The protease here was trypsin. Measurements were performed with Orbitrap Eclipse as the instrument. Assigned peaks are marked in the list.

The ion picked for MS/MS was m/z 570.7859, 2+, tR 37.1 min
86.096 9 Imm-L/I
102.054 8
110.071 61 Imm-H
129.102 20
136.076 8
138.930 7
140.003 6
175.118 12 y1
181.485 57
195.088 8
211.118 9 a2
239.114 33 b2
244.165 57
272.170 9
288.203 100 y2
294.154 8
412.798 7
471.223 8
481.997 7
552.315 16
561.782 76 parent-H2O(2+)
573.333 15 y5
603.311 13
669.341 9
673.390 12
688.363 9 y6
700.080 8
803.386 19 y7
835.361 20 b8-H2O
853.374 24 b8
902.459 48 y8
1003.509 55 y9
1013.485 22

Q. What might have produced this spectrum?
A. HTVDDGLDIR
Match confidence: 99%

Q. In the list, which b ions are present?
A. b2 and b8.

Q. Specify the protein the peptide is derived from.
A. Cullin-associated NEDD8-dissociated protein 1 (CAND1, Q86VP6), residues 1073 to 1082.

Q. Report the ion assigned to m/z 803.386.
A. m/z 803.386 is due to y7, that is, the last 7 residues (DDGLDIR), charge 1+.